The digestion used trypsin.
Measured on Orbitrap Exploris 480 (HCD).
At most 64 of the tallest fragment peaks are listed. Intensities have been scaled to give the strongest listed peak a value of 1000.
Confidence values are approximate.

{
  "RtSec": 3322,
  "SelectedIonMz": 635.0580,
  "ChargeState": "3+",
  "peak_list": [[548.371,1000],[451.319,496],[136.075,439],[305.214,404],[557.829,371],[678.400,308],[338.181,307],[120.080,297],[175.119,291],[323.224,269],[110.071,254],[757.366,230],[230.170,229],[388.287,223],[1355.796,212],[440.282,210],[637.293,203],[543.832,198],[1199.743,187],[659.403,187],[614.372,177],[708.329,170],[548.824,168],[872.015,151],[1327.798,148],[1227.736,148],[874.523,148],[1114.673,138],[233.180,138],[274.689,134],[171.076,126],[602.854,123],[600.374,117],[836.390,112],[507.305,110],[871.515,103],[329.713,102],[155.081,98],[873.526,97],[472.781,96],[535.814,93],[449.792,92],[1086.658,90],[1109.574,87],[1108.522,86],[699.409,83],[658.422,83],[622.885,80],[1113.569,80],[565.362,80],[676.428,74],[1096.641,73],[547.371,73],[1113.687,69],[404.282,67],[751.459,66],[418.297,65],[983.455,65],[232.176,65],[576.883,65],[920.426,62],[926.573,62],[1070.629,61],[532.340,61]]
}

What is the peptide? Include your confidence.
[+304.2071]-RPASPISTIQPK[+304.2071] (prob. 0.99)

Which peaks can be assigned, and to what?
y2^2 274.689; intact tag 305.214; y1 451.319; b7^2 507.305; y2 548.371; b8-18^2 548.824; b8^2 557.829; b9^2 614.372; y3-18 658.422; y3-17 659.403; y3 676.428; b10^2 678.400; b4-17 699.409; y5-17 873.526; b6 926.573; b8-18 1096.641; a9 1199.743; b9 1227.736; y10-18 1327.798; b10 1355.796

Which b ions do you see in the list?
b6, b7, b8, b9 and b10.

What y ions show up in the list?
y1, y2 and y3.